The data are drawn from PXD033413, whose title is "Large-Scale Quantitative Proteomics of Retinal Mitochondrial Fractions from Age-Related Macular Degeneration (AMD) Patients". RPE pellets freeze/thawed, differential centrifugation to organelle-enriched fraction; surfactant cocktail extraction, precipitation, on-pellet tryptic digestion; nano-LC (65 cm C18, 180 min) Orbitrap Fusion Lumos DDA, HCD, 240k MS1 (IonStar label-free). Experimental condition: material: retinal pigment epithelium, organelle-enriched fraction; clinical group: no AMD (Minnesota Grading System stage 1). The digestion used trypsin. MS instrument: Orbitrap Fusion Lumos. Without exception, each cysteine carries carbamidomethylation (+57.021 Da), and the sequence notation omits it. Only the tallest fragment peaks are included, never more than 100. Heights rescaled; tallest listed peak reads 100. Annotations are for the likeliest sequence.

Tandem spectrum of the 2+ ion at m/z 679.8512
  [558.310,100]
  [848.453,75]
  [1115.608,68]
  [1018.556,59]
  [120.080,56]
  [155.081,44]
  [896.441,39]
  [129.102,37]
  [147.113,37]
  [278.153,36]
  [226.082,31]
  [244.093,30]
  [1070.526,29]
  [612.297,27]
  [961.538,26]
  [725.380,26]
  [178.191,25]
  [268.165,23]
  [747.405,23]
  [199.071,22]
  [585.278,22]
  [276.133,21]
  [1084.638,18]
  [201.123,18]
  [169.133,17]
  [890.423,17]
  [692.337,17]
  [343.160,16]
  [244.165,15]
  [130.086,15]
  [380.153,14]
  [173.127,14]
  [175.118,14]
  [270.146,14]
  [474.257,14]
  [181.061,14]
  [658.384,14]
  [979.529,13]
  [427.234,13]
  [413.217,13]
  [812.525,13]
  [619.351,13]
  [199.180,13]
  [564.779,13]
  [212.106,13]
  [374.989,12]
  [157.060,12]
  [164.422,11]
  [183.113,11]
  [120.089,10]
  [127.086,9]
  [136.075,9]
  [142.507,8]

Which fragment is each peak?
- 127.086: internal-PG-CO
- 129.102: y1-H2O
- 130.086: y1-NH3
- 147.113: y1
- 155.081: internal-PG
- 226.082: b2-H2O
- 244.093: b2
- 268.165: internal-PGL
- 278.153: y2
- 380.153: b4-H2O
- 558.310: y10++
- 612.297: b6
- 619.351: y5
- 747.405: y6
- 848.453: y7
- 961.538: y8
- 1018.556: y9
- 1115.608: y10

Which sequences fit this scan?
ENPGLTQDIIMK
Reliability: high, 99%

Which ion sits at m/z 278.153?
m/z 278.153: y2, the last 2 residues (MK), charge 1+.

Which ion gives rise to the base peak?
Identity of m/z 558.310: y10++ - the last 10 residues (PGLTQDIIMK), charge 2+.

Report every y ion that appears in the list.
y1, y2, y5, y6, y7, y8, y9 and y10.